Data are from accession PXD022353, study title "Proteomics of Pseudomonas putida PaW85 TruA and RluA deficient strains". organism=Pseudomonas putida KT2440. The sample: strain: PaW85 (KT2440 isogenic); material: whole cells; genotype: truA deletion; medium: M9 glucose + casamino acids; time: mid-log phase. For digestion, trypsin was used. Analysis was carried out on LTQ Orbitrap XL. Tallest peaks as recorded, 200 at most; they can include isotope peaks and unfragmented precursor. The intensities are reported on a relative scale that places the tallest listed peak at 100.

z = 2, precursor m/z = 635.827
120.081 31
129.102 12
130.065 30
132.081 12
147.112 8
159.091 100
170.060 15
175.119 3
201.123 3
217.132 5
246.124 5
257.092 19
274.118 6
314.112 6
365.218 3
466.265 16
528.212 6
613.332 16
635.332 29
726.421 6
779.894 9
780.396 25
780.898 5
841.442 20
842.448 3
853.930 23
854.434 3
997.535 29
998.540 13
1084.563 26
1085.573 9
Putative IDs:
* WSGVDLFTFAK, confident
Modifications: none; Chemical formula: C62H87N13O16; Cleavages seen: 8 of 10; Taxon: Pseudomonas putida; Measured neutral mass: 1269.639 Da; Order taken from the database: G3-V4, F9-A10
Matched peaks:
mz,ion
147.112,y1
365.218,y3
466.265,y4
613.332,y5
726.421,y6
841.442,y7
997.535,y9
1084.563,y10
274.118,b2
129.102,y1-18
201.123,y2-17
246.124,a2
120.081,imm. F
159.091,imm. W
842.448,y7+i
998.540,y9+i
1085.573,y10+i